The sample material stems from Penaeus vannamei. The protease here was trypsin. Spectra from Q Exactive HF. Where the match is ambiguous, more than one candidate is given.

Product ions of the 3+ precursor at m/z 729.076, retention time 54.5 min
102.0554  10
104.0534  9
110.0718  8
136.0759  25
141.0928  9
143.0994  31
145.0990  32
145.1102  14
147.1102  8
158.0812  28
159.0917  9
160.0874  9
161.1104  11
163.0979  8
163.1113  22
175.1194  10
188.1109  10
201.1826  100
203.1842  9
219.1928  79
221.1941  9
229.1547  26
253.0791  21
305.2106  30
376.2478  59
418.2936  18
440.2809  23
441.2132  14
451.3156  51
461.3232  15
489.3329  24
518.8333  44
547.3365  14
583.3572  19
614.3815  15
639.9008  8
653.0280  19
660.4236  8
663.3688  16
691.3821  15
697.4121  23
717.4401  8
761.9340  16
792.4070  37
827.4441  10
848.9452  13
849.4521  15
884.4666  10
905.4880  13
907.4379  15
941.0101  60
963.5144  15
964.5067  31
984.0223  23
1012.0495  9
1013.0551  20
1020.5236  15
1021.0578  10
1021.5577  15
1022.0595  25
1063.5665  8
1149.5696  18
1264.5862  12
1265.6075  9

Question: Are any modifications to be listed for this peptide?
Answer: The answer is yes: an iTRAQ 8-plex tag on the N-terminus and an iTRAQ 8-plex tag on K3.

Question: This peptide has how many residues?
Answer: It contains 13 residues.

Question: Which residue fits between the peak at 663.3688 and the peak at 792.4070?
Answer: Spacing 129.0382 -> glutamate (E), residue mass 129.0426.

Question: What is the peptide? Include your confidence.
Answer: (itraq8)-AIK(itraq8)DELDEMFRPL
Reliability: confident

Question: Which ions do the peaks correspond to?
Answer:
b1: 376.2478
b4++: 518.8333
y6: 792.4070
intact tag: 305.2106
y2: 229.1547
b2: 489.3329
b7++: 697.4121
b5++: 583.3572
y9: 1149.5696
b8++: 761.9340
y5: 663.3688
y7: 907.4379
b3++: 461.3232
y11++ iso1: 849.4521
y8: 1020.5236
y11++: 848.9452
y12++: 905.4880
y10: 1264.5862
b9++: 827.4441
E immonium: 102.0554
M immonium: 104.0534
b6++: 639.9008

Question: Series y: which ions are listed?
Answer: y2, y5, y6, y7, y8, y9, y10, y11 and y12.

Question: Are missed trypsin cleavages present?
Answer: n = 1; after K3.